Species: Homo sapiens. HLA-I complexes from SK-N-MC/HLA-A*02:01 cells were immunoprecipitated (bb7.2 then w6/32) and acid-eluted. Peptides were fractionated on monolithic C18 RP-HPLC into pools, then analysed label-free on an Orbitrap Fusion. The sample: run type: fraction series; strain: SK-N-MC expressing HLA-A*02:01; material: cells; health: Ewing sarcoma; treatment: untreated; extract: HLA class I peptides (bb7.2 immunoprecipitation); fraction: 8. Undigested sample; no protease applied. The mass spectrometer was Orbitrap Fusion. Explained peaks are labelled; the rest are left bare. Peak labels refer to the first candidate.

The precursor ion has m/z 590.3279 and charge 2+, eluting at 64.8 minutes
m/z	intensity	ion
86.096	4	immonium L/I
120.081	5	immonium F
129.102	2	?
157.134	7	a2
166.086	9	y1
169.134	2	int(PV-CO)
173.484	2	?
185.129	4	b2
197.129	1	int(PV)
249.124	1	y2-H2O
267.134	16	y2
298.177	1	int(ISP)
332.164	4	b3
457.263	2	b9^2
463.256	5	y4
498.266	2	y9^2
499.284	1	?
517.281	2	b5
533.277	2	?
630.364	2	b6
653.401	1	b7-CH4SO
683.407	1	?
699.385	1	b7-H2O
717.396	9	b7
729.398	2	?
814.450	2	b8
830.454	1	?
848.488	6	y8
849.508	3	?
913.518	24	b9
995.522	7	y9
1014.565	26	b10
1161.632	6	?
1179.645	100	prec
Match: ALM[Oxidation]GKISPVTF
Confidence: near certain
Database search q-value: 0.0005
Residues the ladder does not order: A1-L2, G4-K5